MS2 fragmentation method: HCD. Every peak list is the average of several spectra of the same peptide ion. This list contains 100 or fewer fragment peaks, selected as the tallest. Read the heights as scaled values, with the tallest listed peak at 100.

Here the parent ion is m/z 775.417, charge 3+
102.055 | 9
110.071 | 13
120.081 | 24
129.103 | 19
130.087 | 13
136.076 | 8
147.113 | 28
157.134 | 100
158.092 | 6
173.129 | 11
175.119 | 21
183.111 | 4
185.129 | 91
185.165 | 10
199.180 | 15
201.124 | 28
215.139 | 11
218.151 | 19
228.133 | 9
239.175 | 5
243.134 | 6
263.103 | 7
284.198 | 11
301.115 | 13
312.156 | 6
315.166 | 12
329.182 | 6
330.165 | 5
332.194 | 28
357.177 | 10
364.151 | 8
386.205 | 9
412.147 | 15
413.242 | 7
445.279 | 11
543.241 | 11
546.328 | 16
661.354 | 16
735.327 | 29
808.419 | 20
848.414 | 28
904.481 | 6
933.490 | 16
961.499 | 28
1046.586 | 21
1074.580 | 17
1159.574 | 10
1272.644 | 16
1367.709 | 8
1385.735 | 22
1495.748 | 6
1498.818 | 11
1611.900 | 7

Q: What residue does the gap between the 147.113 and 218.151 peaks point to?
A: The match is alanine (A): gap 71.038, residue mass 71.037.

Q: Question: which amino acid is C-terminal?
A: That is lysine (K).

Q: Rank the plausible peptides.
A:
1. ALVEGGADLILIETVFDTLNAK with a sodium ion in place of a proton (+21.982 Da); the site is not settled, 99%

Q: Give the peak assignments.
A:
  102.055 immonium E
  120.081 immonium F
  129.103 y1-H2O
  130.087 y1-NH3
  147.113 y1
  157.134 a2
  185.129 b2
  201.124 y2-NH3
  215.139 internal TL
  218.151 y2
  228.133 internal LN
  263.103 internal FD
  284.198 b3
  301.115 internal GGAD
  312.156 internal DTL-H2O
  315.166 y3-NH3
  329.182 internal TLN
  330.165 internal DTL
  332.194 y3
  357.177 internal GADL
  364.151 internal FDT
  413.242 b4
  445.279 y4
  546.328 y5
  661.354 y6
  808.419 y7
  1159.574 y10
  1272.644 y11
  1385.735 y12
  1498.818 y13
  1611.900 y14

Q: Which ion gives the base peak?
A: The identity of the m/z 157.134 peak is a2: the first 2 residues (AL), charge 1+, minus CO.